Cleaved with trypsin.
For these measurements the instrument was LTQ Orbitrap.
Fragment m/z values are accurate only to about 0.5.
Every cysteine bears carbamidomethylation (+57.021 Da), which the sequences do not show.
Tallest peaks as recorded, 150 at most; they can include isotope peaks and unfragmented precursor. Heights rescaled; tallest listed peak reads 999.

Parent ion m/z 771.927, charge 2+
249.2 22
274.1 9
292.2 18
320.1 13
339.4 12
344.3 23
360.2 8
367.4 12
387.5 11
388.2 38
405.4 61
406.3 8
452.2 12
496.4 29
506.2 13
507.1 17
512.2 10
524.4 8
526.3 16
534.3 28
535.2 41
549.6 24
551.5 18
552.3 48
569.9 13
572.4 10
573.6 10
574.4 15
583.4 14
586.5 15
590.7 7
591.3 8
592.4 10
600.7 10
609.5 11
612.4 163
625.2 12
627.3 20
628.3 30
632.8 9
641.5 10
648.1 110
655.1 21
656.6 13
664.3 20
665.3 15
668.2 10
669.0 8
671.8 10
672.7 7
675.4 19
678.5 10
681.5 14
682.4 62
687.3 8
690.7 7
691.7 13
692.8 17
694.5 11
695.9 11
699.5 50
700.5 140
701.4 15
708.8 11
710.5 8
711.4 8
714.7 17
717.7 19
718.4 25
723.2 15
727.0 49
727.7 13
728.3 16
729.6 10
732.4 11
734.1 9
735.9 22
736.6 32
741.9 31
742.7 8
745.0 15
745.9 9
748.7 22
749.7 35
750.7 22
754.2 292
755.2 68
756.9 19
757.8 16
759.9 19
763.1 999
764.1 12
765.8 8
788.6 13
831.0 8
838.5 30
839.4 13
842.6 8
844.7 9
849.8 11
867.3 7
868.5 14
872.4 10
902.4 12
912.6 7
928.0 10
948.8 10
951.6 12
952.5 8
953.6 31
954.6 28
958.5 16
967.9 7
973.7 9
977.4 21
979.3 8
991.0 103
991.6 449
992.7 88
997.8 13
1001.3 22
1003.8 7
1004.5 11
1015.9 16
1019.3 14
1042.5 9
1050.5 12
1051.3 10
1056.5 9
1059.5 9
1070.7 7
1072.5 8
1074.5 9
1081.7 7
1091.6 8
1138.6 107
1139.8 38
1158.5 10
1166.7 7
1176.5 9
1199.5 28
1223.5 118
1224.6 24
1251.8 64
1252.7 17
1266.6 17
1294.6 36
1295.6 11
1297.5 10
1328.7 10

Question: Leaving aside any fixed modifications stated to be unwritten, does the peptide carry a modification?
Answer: Yes. The peptide carries the following: a heavy SILAC label on K13.

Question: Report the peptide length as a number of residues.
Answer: Its length is 13 residues.

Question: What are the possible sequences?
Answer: QYLFPETLVIGEK(+6) (99%)

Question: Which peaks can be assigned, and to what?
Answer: y9 = 991.6, y9^2 = 496.4, y10 = 1138.6, y11 = 1251.8, b3 = 405.4, b4 = 552.3, b3-NH3 = 388.2, b4-NH3 = 535.2, prec-H2O^2 = 763.1, b3 isotope = 406.3, y11 isotope = 1252.7

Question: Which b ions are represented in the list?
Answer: b3 and b4.

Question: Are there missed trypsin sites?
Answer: No site was missed.

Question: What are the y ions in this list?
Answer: y9, y10 and y11.